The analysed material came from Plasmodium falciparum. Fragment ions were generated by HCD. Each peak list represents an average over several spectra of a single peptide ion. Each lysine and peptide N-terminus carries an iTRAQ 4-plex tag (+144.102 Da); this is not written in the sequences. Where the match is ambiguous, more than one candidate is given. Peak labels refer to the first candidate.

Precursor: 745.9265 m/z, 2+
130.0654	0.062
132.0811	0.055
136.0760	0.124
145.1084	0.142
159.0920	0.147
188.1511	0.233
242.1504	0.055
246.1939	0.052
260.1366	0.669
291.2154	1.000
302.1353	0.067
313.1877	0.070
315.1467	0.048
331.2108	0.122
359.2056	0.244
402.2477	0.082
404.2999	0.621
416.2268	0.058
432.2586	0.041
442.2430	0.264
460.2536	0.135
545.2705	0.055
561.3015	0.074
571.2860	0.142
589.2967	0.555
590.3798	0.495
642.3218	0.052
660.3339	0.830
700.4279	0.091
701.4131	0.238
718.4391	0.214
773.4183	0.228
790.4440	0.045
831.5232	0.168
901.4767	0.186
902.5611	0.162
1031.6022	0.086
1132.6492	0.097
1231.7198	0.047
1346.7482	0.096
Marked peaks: 291.2154 y1 +K | 404.2999 y2 +I | 590.3798 y3 +W | 718.4391 y4 +Q | 831.5232 y5 +I | 902.5611 y6 +A | 1031.6022 y7 +E | 1132.6492 y8 +T | 1231.7198 y9 +V | 260.1366 b1 +D | 359.2056 b2 +V | 460.2536 b3 +T | 589.2967 b4 +E | 660.3339 b5 +A | 773.4183 b6 +I | 901.4767 b7 +Q | 700.4279 y4-H2O | 701.4131 y4-NH3 | 442.2430 b3-H2O | 571.2860 b4-H2O | 642.3218 b5-H2O | 331.2108 a2 | 432.2586 a3 | 561.3015 a4 | 242.1504 internal IQ | 302.1353 internal TEA | 313.1877 internal AIQ | 315.1467 internal QW | 159.0920 immonium W | 145.1084 intact tag
Proposed peptide: DVTEAIQWIK (confidence 99%)
PTMs: only the fixed ones | Elemental formula: C63[13C]6H111N15[15N]2O19 | Theoretical neutral mass: 1489.8384 Da